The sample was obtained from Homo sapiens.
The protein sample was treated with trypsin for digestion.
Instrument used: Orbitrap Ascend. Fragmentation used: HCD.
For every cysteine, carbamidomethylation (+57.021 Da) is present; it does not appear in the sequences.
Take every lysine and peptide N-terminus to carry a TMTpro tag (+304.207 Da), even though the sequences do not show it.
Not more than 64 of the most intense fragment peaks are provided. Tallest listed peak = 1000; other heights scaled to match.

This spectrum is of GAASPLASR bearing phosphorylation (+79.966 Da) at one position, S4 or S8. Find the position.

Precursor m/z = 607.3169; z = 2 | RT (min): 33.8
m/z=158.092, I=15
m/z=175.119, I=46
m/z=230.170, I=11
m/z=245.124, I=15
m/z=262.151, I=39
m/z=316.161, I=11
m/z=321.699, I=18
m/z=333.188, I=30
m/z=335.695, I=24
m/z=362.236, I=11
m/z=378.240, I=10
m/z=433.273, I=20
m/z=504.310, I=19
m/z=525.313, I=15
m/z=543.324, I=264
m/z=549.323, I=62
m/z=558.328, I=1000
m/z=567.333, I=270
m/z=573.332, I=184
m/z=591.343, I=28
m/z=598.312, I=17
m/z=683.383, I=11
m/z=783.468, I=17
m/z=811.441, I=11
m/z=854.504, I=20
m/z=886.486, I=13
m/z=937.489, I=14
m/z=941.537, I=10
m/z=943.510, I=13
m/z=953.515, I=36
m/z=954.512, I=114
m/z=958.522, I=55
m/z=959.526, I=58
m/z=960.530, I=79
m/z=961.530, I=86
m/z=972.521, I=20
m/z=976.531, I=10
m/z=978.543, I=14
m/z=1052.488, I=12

Placement on S4 fits y2+ at 262.151, y3+ at 333.188 and y5+ at 543.324; placement on S8 does not. S4 is the modified position, so the peptide reads GAAS[+79.9663]PLASR.

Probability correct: 99%
Assignments:
| m/z | ion |
|---|---|
| 175.119 | y1+ |
| 262.151 | y2+ |
| 333.188 | y3+ |
| 543.324 | y5+ |
| 362.236 | b1+ |
| 433.273 | b2+ |
| 504.310 | b3+ |
| 158.092 | y1-NH3+ |
| 245.124 | y2-NH3+ |
| 316.161 | y3-NH3+ |
| 525.313 | y5-H2O+ |
| 683.383 | y7-H3PO4+ |
| 573.332 | b4-H3PO4+ |
| 783.468 | b6-H3PO4+ |
| 854.504 | b7-H3PO4+ |
| 941.537 | b8-H3PO4+ |
| 558.328 | precursor-H3PO4++ |
| 598.312 | precursor-H2O++ |